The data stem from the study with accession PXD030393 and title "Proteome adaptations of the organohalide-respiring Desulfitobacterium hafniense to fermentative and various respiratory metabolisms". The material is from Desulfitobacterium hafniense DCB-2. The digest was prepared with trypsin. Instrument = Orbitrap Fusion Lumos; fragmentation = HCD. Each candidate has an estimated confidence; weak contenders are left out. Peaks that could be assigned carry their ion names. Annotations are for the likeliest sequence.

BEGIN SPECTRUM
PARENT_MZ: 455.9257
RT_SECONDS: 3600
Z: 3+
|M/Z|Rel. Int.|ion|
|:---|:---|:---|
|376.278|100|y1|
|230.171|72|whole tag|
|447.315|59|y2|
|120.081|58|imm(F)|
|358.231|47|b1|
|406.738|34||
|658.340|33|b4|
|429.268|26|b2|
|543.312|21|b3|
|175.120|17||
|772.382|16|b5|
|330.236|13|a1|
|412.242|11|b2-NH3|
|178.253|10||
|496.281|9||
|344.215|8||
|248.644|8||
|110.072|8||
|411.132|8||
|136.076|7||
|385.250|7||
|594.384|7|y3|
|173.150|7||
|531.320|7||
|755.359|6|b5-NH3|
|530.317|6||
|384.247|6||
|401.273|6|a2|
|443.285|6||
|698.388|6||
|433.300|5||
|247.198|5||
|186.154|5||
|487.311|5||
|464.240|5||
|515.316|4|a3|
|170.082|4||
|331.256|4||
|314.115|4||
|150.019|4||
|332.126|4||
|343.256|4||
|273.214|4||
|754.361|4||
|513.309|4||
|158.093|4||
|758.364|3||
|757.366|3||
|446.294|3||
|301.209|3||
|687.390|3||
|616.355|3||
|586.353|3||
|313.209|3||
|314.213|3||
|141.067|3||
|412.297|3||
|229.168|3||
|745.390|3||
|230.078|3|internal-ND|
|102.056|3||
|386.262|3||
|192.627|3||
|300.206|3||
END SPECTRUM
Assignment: (+229.16)-QANDNFAK(+229.16)
ID confidence: firm, 99%
Elemental formula: C54[13C]8H98N14[15N]2O18 | Error: +7.2 ppm | Matched intensity: 64% | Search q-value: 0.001 | Source protein: Probable membrane transporter protein (Dhaf_3156, B8G1C6) | Residues: 143-150 | Residues whose order the peaks leave open: none